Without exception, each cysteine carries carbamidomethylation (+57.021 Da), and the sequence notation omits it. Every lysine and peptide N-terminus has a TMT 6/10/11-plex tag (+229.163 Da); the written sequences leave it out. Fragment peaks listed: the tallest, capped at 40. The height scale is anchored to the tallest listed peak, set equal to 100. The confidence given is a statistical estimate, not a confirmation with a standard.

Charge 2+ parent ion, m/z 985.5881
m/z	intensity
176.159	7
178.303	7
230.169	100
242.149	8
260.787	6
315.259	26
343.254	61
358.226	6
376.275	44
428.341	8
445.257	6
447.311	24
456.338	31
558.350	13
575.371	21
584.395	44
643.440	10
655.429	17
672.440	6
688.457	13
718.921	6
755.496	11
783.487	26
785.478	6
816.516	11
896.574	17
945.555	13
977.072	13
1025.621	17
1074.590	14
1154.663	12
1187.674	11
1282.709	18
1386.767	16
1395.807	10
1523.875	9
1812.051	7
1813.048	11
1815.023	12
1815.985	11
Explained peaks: 376.275 = y1 +K, 447.311 = y2 +A, 575.371 = y3 +Q, 688.457 = y4 +L, 816.516 = y5 +Q, 945.555 = y6 +E, 1074.590 = y7 +E, 1187.674 = y8 +L, 1386.767 = y10 +AQ, 343.254 = b1 +L, 456.338 = b2 +L, 584.395 = b3 +Q, 655.429 = b4 +A, 783.487 = b5 +Q, 896.574 = b6 +L, 1025.621 = b7 +E, 1154.663 = b8 +E, 1282.709 = b9 +Q, 1395.807 = b10 +L, 1523.875 = b11 +Q, 558.350 = y3-NH3, 315.259 = a1, 428.341 = a2, 755.496 = a5, 977.072 = prec-NH3²⁺, 242.149 = int. LQ, 230.169 = whole tag
Proposed peptides:
  LLQAQLEEQLQAK | confident, 99%
Calculated mass: 1969.1614 Da
Intensity explained: 86%
Backbone bonds with an ion: 12 of 12
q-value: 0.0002
Observed mass: 1969.162 Da

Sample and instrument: Species listed for the study: Homo sapiens and Mus musculus. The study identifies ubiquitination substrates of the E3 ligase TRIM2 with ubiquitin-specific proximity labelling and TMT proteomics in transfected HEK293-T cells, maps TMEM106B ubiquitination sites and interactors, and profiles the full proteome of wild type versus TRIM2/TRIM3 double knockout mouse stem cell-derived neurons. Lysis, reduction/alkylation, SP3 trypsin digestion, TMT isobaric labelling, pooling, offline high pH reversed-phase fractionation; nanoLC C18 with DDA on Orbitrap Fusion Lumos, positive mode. Experimental condition: method: TMT isobaric labelling, high pH reversed-phase fractionation, nanoLC-MS/MS DDA; fraction: fraction 3. Protease for the digest: trypsin. Peptides were fragmented with HCD.